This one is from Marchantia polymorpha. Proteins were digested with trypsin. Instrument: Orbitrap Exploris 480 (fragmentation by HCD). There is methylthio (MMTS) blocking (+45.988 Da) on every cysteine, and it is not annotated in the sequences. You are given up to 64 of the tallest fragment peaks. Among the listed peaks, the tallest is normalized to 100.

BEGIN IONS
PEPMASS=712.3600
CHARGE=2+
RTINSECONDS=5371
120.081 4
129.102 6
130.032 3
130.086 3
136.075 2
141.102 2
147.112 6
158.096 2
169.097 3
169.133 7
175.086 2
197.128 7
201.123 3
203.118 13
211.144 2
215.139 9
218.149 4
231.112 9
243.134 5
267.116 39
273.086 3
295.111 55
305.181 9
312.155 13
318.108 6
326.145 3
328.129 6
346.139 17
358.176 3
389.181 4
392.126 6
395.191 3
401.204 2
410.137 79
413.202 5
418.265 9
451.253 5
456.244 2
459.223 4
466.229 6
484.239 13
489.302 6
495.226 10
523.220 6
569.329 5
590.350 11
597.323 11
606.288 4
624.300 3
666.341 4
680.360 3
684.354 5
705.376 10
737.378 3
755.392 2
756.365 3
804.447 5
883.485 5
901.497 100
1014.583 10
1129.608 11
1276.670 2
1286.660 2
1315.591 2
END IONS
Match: M(ox)FDIPVDTALSAK
Confidence: 0.99
Mods: oxidation on M1; Calculated monoisotopic mass: 1422.7065 Da; Mass error: -0.7 ppm; Cleavages seen: 12 of 12; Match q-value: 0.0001; Protein's organism: Marchantia polymorpha; Observed mass: 1422.705 Da; Stretches of unproven order: none
Fragment ions: 901.497 y9, 410.137 b3, 295.111 b2, 267.116 a2, 346.139 b3-CH4SO, 484.239 internal PVDTA, 312.155 internal PVD, 1129.608 y11, 590.350 y6, 597.323 internal PVDTAL, 705.376 y7, 1014.583 y10, 495.226 a4, 305.181 y3, 231.112 b2-CH4SO, 418.265 y4, 169.133 internal PV-CO, 197.128 internal PV, 489.302 y5, 392.126 b3-H2O, 523.220 b4, 147.112 y1, 129.102 y1-H2O, 451.253 y9++, 804.447 y8, 413.202 internal PVDT, 883.485 y9-H2O, 218.149 y2, 120.081 immonium F, 459.223 b4-CH4SO, 130.086 y1-NH3, 201.123 y2-NH3, 680.360 precursor-CH4SO++, 401.204 internal DTAL, 1276.670 y12, 211.144 internal IP